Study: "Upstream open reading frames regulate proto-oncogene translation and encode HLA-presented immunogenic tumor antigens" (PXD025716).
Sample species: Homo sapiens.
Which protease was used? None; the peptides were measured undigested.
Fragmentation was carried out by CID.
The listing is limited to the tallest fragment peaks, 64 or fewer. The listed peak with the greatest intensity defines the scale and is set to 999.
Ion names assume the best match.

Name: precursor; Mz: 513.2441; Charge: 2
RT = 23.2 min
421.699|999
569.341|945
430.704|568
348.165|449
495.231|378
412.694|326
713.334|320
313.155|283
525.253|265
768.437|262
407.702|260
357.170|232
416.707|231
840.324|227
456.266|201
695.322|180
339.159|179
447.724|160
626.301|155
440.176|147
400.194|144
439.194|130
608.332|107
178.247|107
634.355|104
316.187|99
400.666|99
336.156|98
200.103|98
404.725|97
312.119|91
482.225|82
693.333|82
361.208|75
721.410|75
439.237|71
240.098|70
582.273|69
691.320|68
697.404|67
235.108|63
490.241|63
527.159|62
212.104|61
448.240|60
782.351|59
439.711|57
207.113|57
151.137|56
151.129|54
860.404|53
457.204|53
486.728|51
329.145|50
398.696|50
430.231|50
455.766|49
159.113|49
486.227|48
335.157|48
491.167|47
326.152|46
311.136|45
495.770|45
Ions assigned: 313.155 (y2), 400.194 (y3), 695.322 (y6), 348.165 (y6^2), 782.351 (y7), 525.253 (b5), 626.301 (b6), 713.334 (b7), 357.170 (b7^2), 860.404 (b8), 430.704 (b8^2), 339.159 (y6-H2O^2), 421.699 (b8-H2O^2), 336.156 (internal TSF)
What it could be:
1) SRSGHTSFF [99%]
Mods: none | Formula: C45H64N14O14 | Calculated monoisotopic mass: 1024.4726 Da | Intensity explained: 40% | Cleavages seen: 6 of 8 | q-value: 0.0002 | Protein's organism: Homo sapiens | Observed mass: 1024.474 Da